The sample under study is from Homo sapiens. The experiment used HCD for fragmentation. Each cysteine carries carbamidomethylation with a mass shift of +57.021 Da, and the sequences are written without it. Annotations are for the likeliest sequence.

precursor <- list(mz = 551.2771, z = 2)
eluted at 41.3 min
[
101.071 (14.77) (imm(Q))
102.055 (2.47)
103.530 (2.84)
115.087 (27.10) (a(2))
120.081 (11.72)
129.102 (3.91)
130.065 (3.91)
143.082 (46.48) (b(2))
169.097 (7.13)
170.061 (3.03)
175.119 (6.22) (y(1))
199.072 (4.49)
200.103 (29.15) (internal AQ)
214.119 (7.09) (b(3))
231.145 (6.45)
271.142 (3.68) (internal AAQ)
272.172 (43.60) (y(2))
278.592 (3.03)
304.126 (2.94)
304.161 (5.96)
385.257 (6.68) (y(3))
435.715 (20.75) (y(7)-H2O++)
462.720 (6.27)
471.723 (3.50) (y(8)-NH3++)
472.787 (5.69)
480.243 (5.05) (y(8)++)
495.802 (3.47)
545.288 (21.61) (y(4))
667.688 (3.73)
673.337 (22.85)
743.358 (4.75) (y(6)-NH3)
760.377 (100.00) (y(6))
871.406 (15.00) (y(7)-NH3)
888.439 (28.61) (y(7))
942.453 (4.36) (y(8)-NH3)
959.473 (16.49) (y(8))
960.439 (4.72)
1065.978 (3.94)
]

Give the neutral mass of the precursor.
The m/z less the proton mass (1.00728), all multiplied by 2, is 1100.540 Da.

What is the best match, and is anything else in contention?
AAAQSQCLPR
Conf.: secure
Alternatives: none